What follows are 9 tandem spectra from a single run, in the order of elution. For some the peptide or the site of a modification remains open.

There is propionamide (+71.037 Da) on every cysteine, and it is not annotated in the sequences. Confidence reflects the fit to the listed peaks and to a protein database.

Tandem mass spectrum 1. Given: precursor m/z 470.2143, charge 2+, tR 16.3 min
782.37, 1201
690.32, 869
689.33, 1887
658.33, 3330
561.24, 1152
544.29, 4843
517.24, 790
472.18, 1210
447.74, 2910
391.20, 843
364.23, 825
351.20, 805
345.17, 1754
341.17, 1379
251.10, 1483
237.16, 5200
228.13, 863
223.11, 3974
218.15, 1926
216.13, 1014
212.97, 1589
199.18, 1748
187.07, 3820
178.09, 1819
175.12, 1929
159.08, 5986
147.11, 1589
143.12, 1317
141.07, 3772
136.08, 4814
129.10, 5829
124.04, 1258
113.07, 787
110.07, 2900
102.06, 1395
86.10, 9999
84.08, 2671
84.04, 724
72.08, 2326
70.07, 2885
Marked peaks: no assignments
Potential peptides: no confident match

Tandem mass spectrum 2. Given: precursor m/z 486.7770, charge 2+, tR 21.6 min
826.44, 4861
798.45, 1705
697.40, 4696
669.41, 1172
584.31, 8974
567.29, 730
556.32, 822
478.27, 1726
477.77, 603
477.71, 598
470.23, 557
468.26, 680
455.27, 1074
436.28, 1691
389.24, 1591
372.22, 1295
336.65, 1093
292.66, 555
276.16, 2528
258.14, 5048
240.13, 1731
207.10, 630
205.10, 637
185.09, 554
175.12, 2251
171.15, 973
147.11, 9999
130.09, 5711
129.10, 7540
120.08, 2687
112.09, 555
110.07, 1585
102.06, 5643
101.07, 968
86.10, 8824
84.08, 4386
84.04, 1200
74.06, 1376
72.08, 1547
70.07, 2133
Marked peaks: {"imm E-H2O": 84.04, "imm K-NH3": 84.08, "imm L/I": 86.10, "imm E": 102.06, "imm R-NH3": 112.09, "y(1)-H2O": 129.10, "y(1)-NH3": 130.09, "y(1)": 147.11, "y(2)-H2O": 258.14, "y(2)": 276.16, "b(5) 2+": 292.66, "y(3)": 389.24, "b(4)": 455.27, "precursor-H2O 2+": 477.77, "a(5)": 556.32, "b(5)-NH3": 567.29, "b(5)": 584.31, "a(6)": 669.41, "b(6)": 697.40, "a(7)": 798.45, "b(7)": 826.44}
Potential peptides: {"RINAEIEK": 0.70}

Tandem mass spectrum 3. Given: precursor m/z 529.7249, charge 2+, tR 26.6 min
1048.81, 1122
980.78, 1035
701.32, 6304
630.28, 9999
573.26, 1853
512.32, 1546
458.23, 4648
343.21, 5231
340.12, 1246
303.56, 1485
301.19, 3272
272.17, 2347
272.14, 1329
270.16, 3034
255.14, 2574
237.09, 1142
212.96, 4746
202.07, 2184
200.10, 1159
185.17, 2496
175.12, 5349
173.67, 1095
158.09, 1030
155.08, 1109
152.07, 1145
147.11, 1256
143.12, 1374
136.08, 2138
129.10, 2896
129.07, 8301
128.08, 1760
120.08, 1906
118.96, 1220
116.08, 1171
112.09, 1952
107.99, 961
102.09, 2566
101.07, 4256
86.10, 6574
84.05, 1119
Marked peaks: no assignments
Potential peptides: no peptide assigned

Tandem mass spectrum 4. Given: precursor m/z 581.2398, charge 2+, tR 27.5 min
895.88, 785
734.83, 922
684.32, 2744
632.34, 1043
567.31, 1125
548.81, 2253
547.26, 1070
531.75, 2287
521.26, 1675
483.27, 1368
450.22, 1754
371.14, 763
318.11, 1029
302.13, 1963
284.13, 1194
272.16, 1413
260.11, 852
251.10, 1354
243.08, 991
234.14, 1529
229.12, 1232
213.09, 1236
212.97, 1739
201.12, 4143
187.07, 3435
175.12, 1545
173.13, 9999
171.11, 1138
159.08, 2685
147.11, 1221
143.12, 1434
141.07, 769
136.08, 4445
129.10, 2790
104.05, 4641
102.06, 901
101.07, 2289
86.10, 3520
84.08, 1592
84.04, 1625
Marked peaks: no assignments
Potential peptides: no confident match

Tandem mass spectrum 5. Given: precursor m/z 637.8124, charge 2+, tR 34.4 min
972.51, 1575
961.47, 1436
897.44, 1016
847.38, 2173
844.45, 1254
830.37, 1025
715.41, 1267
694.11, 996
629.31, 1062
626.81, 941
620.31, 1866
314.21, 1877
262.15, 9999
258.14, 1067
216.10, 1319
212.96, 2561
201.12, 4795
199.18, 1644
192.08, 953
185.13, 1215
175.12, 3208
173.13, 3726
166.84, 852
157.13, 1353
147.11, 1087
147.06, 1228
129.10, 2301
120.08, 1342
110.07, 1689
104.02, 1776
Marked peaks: no assignments
Potential peptides: no confident match

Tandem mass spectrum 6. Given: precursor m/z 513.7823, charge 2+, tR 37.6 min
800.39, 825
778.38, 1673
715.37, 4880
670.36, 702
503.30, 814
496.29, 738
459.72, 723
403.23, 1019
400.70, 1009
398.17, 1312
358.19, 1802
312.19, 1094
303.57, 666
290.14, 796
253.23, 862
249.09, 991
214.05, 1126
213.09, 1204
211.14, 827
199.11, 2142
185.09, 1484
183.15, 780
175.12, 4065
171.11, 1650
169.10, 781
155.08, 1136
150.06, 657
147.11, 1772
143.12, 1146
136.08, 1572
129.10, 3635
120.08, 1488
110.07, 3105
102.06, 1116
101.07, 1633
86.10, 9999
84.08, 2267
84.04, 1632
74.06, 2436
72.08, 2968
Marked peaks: no assignments
Potential peptides: no peptide assigned

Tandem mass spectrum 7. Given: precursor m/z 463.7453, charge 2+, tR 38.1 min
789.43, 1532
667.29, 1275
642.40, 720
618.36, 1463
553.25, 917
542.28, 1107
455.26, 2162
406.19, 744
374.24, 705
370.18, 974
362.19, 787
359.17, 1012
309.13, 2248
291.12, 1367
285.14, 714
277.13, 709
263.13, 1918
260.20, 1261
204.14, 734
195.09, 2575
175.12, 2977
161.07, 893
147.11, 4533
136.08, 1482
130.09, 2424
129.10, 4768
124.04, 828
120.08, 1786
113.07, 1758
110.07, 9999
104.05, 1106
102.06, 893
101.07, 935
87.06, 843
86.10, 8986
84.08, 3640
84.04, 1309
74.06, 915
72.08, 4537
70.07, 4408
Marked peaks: no assignments
Potential peptides: no peptide assigned

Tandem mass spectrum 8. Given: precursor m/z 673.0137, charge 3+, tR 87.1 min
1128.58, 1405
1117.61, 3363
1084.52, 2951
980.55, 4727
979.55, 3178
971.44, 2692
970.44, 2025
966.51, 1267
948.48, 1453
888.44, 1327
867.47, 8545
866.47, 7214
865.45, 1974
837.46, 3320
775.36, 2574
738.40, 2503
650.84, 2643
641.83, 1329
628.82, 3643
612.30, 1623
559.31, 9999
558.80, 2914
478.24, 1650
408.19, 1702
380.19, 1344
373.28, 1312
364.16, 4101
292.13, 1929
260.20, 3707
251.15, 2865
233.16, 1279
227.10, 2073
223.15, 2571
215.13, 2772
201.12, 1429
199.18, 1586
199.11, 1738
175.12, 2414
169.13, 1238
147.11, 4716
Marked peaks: no assignments
Potential peptides: unidentified

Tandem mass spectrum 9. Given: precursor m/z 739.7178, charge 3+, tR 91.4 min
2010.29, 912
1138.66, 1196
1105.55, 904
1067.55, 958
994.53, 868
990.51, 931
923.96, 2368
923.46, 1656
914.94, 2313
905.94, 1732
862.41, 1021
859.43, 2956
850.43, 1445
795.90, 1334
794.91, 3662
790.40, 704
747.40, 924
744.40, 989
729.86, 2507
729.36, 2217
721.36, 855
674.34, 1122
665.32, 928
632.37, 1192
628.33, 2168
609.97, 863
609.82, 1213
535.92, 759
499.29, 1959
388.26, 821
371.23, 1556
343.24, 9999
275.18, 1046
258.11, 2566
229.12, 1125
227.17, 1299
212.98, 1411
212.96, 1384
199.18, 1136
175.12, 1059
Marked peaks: no assignments
Potential peptides: unknown

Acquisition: Sampled organism(s): Bos taurus. enzyme=trypsin. The peptides were measured on Q Exactive HF.